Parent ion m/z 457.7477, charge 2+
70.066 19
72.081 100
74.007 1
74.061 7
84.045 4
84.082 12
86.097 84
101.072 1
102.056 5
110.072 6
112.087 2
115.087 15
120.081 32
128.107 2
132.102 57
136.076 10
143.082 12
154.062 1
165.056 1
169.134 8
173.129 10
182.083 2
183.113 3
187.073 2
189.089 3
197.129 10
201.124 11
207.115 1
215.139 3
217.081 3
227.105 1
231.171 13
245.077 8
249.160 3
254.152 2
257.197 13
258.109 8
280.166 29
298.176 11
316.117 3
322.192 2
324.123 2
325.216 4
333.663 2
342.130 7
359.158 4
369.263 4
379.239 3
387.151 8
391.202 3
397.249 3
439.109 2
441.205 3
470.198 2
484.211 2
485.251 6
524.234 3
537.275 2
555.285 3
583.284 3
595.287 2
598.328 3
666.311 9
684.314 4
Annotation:
  72.081 imm V
  86.097 imm L/I
  132.102 y1
  280.166 internal PVT-H2O
  70.066 imm P
  115.087 a2
  231.171 y2
  143.082 b2
  298.176 internal PVT
  201.124 internal VT
  173.129 internal VT-CO
  197.129 internal PV
  666.311 b7-H2O
  245.077 internal DE
  258.109 b3
  169.134 internal PV-CO
  387.151 b4
  74.061 imm T
  342.130 internal DEP
  102.056 imm E
  84.045 imm E-H2O
  359.158 a4
  217.081 internal DE-CO
  183.113 internal VT-H2O
  397.249 internal PVTV
  316.117 internal ADE
  484.211 b5
  187.073 internal AD
  227.105 internal EP
Potential peptides:
1. AADEPVTVL [99%]
Modified residues: none
Chemical formula: C40H67N9O15
Theoretical neutral mass: 913.4757 Da
Error: +5.7 ppm
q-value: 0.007
Protein's organism: Homo sapiens
Observed mass: 913.481 Da
Order taken from the database: V6-T7

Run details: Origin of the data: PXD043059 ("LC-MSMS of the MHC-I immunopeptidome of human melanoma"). Sample from Homo sapiens. No protease was used to prepare these peptides. Analysis was carried out on orbitrap.